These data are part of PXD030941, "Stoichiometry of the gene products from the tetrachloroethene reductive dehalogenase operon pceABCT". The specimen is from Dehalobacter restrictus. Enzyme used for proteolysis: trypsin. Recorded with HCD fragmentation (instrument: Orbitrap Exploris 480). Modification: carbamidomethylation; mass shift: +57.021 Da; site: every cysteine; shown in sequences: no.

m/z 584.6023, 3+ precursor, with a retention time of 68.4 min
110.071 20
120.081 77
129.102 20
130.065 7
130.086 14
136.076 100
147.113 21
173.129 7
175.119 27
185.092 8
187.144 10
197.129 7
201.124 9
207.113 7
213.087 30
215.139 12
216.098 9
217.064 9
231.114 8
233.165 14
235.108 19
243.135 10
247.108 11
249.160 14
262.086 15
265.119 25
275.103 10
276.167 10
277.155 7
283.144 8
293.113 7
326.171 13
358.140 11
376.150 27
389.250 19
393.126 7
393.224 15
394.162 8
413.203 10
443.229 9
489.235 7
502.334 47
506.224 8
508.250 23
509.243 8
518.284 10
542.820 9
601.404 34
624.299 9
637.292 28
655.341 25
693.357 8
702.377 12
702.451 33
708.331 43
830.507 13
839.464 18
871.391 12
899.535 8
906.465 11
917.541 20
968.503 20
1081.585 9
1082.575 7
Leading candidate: YLNDVEFYAEDAFR - 99%
Mods: none | Formula: C81H110N18O26 | Calculated mass: 1750.7839 Da | Explained intensity: 33% | Organism: Dehalobacter restrictus | Observed mass: 1750.785 Da | Order not fixed by the main ion series: Y1-L2, N3-D4, V5-F7, A12-F13
Ion assignments: F immonium (120.081), Y immonium (136.076), y1 (175.119), a2 (249.160), b2 (277.155), y3 (393.224), b4 (506.224), y4 (508.250), y5 (637.292), y6 (708.331), y7 (871.391)
Probably mixed in: EYTLPDISQTVIITR, charge 3, m/z 583.66; its peaks: y2 (276.167), b2 (293.113), y3 (389.250), b3 (394.162), y4 (502.334), y5 (601.404), y6 (702.451), y7 (830.507), y8 (917.541)